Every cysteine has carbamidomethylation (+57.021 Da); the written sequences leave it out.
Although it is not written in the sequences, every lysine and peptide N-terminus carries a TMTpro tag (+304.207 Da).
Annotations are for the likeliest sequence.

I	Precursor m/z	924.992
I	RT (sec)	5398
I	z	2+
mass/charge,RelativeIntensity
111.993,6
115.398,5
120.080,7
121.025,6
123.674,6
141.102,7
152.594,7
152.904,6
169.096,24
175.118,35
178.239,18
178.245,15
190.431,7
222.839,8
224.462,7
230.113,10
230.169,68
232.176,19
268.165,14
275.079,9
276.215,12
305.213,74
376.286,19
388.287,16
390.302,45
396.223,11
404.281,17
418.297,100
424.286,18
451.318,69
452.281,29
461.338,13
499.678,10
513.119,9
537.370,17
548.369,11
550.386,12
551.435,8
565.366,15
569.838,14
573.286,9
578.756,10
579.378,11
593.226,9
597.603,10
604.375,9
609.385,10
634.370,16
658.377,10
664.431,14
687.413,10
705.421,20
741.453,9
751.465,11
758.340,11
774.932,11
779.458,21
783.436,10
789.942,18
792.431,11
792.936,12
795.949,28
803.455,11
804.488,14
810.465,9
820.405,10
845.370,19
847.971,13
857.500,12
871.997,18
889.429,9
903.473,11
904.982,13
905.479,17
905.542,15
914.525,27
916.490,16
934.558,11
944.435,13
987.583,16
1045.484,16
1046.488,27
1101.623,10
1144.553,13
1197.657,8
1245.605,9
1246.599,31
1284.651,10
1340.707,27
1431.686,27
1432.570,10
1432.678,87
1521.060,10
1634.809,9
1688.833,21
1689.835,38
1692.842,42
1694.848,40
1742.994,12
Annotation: {"y1": 175.118, "tag ion": 305.213, "a1": 390.302, "b1": 418.297, "b2": 604.375, "b3-H2O": 687.413, "b3": 705.421, "y6": 758.340, "b4": 804.488, "y7": 845.370, "b5": 905.542, "y8": 944.435, "y9": 1045.484, "y10": 1144.553, "y11": 1245.605, "y12": 1431.686}
Rank 1: IWTVTVSPEQNDR (near certain)
Matched intensity: 24%
Bonds covered: 8 of 12
From protein: (Lyso)-N-acylphosphatidylethanolamine lipase (ABHD4, Q8TB40)
Residues: 56-68
Protein's organism: Homo sapiens
Observed mass: 1847.969 Da

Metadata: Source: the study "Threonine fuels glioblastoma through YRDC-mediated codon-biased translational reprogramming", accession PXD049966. The origin of the sample is Homo sapiens. Sample conditions: strain: GSC456; material: glioblastoma stem cells; health: glioblastoma; fraction: 04. Digestion was done with trypsin. For these measurements the instrument was Orbitrap Fusion Lumos and fragmentation was done by HCD.